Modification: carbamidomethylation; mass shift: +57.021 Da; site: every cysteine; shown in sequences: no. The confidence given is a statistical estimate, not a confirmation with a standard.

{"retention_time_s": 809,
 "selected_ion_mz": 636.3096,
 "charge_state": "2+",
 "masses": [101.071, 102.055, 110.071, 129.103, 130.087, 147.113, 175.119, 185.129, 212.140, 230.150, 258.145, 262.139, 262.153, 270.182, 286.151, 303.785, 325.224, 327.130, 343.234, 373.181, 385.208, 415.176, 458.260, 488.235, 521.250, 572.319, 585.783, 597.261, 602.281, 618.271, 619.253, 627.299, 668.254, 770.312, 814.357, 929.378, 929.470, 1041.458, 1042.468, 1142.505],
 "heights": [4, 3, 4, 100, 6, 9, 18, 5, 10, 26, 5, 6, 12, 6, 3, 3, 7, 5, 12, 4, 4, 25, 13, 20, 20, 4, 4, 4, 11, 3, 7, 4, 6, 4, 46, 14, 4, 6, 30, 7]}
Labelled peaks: 147.113 y1 +K, 262.139 y2 +D, 488.235 y4 +PE, 602.281 y5 +N, 814.357 y7 +PD, 929.378 y8 +D, 1042.468 y9 +L, 585.783 y10 2+ +K, 230.150 b2 +TK, 343.234 b3 +L, 458.260 b4 +D, 129.103 y1-H2O, 130.087 y1-NH3, 212.140 b2-H2O, 325.224 b3-H2O, 627.299 parent-H2O 2+, 327.130 internal-PDN, 668.254 internal-PDNPED, 102.055 immonium E
Peptide candidates: {"TKLDPDNPEDK": 0.99}
Precursor mass error: +0.4 ppm
Explained intensity: 68%
Bond coverage: 8 of 10
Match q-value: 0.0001
Residues whose order the peaks leave open: P5-D6, P8-E9

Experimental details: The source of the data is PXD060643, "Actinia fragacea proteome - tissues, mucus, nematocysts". The material is from Actinia fragacea. Conditions of this sample: extract: SDT buffer protein extract, trypsin digest. Proteins were subjected to digestion with trypsin. Instrument used: Q Exactive HF. Fragmentation used: HCD.